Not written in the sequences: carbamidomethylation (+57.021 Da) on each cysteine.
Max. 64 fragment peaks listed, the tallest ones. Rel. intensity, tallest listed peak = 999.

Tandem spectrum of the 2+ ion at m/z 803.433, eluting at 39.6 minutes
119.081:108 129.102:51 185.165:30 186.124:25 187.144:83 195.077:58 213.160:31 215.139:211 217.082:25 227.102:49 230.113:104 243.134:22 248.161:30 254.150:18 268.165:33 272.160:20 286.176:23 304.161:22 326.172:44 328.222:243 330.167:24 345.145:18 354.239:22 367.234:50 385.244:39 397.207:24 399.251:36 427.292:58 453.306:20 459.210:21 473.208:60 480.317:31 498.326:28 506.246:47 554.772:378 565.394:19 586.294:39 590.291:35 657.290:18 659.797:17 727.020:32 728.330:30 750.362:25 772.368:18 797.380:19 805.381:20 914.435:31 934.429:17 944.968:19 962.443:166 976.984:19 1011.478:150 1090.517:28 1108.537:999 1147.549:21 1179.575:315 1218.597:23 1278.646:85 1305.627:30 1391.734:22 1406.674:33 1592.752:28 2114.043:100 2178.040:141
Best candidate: TLLVAPPSVASHEER
Estimated probability: 0.99
Mods: none; Explained intensity: 63%; Cleavages seen: 9 of 14; Source protein: Fe-S cluster assembly protein DRE2 (SMACR_05572, A0A8S8ZBV5); Residues: 30-44; Protein's organism: Sordaria macrospora; Observed mass: 1604.851 Da; Order not fixed by the main ion series: T1-L2, S8-V9, S11-E13, E14-R15
What each peak is:
119.081 108 ?
129.102 51 ?
185.165 30 int LV-CO
186.124 25 ?
187.144 83 a2
195.077 58 ?
213.160 31 int LV
215.139 211 b2
217.082 25 ?
227.102 49 ?
230.113 104 ?
243.134 22 ?
248.161 30 ?
254.150 18 ?
268.165 33 int VAP
272.160 20 ?
286.176 23 ?
304.161 22 y2
326.172 44 ?
328.222 243 b3
330.167 24 ?
345.145 18 ?
354.239 22 ?
367.234 50 ?
385.244 39 ?
397.207 24 ?
399.251 36 ?
427.292 58 b4
453.306 20 ?
459.210 21 ?
473.208 60 ?
480.317 31 b5-H2O
498.326 28 b5
506.246 47 y9++
554.772 378 y10++
565.394 19 ?
586.294 39 ?
590.291 35 y11++
657.290 18 y5
659.797 17 ?
727.020 32 ?
728.330 30 y6
750.362 25 ?
772.368 18 ?
797.380 19 ?
805.381 20 ?
914.435 31 y8
934.429 17 ?
944.968 19 ?
962.443 166 ?
976.984 19 ?
1011.478 150 y9
1090.517 28 y10-H2O
1108.537 999 y10
1147.549 21 ?
1179.575 315 y11
1218.597 23 ?
1278.646 85 y12
1305.627 30 ?
1391.734 22 y13
1406.674 33 ?
1592.752 28 ?
2114.043 100 ?
2178.040 141 ?
Looks chimeric with: TQPEVM[Oxidation]IWTSAGKPDSSQAETK (3+), giving 230.113 is b2, 248.161 is y2, 750.362 is y7, 962.443 is y9, 1218.597 is y12, 1305.627 is y13, 1406.674 is y14, 1592.752 is y15, 2178.040 is y20

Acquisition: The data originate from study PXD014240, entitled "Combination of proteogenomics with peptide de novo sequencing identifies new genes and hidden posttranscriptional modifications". Source species: Sordaria macrospora. Experimental condition: strain: R19027 (wild type); genotype: wild type; genome: PRJNA391581; material: mycelium; time: 7 days; medium: BMM liquid medium; method: trypsin digestion, pH 8. The digesting enzyme was trypsin.